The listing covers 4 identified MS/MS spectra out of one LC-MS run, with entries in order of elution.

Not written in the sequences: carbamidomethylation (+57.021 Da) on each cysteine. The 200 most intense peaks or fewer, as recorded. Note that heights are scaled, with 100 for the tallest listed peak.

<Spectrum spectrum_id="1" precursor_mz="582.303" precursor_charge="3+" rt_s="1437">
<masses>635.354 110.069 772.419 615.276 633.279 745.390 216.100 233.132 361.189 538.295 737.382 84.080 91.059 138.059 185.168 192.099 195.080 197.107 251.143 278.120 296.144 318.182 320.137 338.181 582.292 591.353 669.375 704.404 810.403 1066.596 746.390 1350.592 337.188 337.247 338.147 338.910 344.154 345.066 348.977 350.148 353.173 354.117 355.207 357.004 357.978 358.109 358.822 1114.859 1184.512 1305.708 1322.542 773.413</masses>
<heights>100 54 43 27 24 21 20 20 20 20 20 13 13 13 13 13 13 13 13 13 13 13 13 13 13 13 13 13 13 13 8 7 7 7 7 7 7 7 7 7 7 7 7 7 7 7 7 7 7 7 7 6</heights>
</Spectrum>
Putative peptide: EAHASHLQVHPYTVR - probable, 90%
Matched peaks: imm. H = 110.069, y5 2+ = 318.182, b3-H2O = 320.137, b3 = 338.147, internal-SHL = 338.181, y4 = 538.295, b6-H2O = 615.276, b6 = 633.279, y5 = 635.354, y12 2+ = 704.404, y6 = 772.419, y6 13C = 773.413

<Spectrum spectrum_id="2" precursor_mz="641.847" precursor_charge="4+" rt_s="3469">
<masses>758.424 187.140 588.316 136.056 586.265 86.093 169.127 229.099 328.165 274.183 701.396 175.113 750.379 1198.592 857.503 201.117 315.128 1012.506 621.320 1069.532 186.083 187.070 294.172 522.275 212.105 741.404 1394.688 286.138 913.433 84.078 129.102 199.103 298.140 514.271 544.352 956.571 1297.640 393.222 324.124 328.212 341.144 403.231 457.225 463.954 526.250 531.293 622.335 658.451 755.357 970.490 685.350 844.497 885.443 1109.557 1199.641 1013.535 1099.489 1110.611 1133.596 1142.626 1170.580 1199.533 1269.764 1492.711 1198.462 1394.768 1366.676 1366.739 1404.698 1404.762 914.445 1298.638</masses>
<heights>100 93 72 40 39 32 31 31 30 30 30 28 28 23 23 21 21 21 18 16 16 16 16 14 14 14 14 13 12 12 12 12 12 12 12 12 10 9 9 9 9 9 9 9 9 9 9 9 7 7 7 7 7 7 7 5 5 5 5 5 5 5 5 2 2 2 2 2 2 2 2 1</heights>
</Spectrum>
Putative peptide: TIPVPMVVGHEYVGEVVGIGQEVR - probable, 90%
Matched peaks: internal-GE = 187.070, a2 = 187.140, internal-PM = 229.099, y2 = 274.183, y5-NH3 2+ = 286.138, internal-GQE = 315.128, internal-VVGH = 393.222, y3 = 403.231, y4-NH3 = 514.271, y4 = 531.293, y5 = 588.316, internal-PMVVGH = 621.320, y6 = 701.396, y7-NH3 = 741.404, y7 = 758.424, y8 = 857.503, y9 = 956.571, y11 = 1142.626, y13 = 1404.762

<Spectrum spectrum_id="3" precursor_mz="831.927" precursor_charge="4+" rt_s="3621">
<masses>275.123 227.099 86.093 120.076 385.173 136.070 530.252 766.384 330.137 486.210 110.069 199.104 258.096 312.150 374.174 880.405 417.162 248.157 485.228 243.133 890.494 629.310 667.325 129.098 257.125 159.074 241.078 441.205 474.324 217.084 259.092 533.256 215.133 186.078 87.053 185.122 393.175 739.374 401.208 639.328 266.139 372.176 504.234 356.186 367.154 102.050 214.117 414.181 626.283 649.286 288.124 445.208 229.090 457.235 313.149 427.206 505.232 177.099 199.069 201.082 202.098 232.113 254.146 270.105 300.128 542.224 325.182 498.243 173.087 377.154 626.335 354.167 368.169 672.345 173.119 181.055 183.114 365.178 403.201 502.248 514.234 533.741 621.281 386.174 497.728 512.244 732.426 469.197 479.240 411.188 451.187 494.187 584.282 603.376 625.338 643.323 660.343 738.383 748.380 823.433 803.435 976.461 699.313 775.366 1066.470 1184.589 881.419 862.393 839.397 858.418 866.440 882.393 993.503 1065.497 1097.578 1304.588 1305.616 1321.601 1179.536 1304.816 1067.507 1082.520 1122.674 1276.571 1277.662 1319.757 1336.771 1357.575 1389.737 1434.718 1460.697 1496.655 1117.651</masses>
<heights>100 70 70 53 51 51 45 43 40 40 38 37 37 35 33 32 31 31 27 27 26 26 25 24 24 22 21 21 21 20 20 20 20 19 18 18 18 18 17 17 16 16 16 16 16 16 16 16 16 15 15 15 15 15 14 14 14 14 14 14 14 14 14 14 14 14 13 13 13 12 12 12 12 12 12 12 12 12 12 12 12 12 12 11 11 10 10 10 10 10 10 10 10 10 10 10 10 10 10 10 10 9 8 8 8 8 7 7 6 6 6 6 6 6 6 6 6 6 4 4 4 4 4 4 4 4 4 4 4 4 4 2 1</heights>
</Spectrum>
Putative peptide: HHQTYVNNANAALESLPEFANLSAEELITK - probable, 90%
Matched peaks: imm. N = 87.053, imm. H = 110.069, b3 2+ = 202.098, y2 = 248.157, b2-H2O = 257.125, internal-SAE-H2O = 270.105, b2 = 275.123, internal-SAE = 288.124, internal-NNA = 300.128, internal-EEL-H2O = 354.167, internal-EEL = 372.176, internal-PEF = 374.174, b3-H2O = 385.173, b3-H2O 13C = 386.174, internal-QTY = 393.175, internal-ALES = 401.208, b3 = 403.201, internal-NNAN = 414.181, internal-SAEE = 417.162, b12 3+ = 441.205, internal-PEFA = 445.208, y4 = 474.324, b4-H2O = 486.210, b8 2+ = 497.728, b4 = 504.234, b9 2+ = 533.256, y5 = 603.376, b5-H2O = 649.286, internal-PEFANL = 672.345, y6 = 732.426, b6-H2O = 748.380, b6 = 766.384, y7 = 803.435, b7-H2O = 862.393, b7 = 880.405, b7 13C = 881.419, y8 = 890.494, b8-H2O = 976.461, y18-H2O 2+ = 993.503, b9 = 1065.497, y10 = 1117.651, b10 = 1179.536, b12-NH3 = 1304.588, b12 = 1321.601, b13 = 1434.718

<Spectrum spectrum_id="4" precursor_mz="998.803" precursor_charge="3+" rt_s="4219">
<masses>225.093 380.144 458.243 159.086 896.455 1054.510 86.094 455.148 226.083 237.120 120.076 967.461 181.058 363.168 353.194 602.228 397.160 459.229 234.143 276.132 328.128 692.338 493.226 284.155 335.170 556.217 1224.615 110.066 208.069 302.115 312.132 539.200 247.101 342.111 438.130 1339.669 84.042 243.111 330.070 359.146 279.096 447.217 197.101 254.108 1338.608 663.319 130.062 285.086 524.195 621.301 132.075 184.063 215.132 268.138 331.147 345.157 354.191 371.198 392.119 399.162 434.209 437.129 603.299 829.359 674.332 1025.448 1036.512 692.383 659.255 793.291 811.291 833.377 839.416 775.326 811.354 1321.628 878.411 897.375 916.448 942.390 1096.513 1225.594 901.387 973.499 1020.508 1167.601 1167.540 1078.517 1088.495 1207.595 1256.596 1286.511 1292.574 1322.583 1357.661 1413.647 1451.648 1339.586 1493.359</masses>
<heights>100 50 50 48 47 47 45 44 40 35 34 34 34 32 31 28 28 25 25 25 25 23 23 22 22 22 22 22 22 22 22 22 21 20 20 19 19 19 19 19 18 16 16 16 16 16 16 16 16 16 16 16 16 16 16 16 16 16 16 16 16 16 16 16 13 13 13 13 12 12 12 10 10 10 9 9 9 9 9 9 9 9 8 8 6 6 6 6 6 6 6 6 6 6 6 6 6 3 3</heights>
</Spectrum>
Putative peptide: QNGDGFGTSLTYDIWDGISAGFAYSHSK - confident, 99%
Matched peaks: imm. L/I = 86.094, b2-H2O = 225.093, b2-NH3 = 226.083, y2 = 234.143, b2 = 243.111, internal-YD = 279.096, internal-WD = 302.115, internal-SHS = 312.132, y3-H2O = 353.194, y3-NH3 = 354.191, internal-GFGT = 363.168, y3 = 371.198, internal-TYD = 380.144, b4-H2O = 397.160, b5-NH3 = 455.148, y4 = 458.243, b6-NH3 = 602.228, y5-H2O = 603.299, y5 = 621.301, b7-NH3 = 659.255, y6-H2O = 674.332, y6 = 692.338, y15-NH3 2+ = 811.354, y7 = 839.416, y8-H2O = 878.411, y8 = 896.455, y9 = 967.461, y10-H2O = 1036.512, y10 = 1054.510, b11 = 1078.517, y11 = 1167.601, y12-NH3 = 1207.595, y12 = 1224.615, y13-H2O = 1321.628, y13-NH3 = 1322.583, b13-H2O = 1338.608, b13-NH3 = 1339.586, y13 = 1339.669, b14-H2O = 1451.648

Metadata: The proteins were cleaved with trypsin.